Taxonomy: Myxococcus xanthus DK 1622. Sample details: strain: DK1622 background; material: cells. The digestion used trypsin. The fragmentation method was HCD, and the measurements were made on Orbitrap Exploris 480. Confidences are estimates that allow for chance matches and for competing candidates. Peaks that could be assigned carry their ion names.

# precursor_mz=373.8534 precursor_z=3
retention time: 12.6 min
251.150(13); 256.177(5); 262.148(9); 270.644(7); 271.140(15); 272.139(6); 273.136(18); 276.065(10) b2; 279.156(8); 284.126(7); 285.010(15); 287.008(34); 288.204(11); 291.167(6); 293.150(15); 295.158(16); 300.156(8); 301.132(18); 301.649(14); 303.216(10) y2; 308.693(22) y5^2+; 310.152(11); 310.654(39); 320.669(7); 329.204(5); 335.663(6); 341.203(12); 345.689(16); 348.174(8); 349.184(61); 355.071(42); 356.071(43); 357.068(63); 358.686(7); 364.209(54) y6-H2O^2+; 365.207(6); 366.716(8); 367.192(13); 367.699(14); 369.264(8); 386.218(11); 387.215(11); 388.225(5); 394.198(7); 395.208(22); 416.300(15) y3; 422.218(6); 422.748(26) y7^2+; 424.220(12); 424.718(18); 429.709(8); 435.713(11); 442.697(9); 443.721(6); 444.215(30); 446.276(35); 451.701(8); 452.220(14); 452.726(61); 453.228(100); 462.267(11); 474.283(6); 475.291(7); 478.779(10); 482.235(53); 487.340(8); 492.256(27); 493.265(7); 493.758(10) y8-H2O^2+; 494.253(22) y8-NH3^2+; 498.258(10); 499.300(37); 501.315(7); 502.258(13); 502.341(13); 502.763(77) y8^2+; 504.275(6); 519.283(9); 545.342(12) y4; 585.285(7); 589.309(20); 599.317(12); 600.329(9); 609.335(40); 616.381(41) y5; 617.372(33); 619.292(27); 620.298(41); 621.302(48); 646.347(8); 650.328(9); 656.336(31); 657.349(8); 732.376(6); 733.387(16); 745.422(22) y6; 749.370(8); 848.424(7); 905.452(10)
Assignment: DC[Carbamidomethyl]VEAELRK
Estimated probability: 99%
PTMs: carbamidomethylation on C2 | Calculated monoisotopic mass: 1118.5390 Da | Precursor mass error: -0.6 ppm | Explained intensity: 17% | Backbone bonds with an ion: 7 of 8 | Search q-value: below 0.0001 | Source protein: MJ0042 family finger-like domain protein (MXAN_5723, Q1D0G2) | Residues: 499-507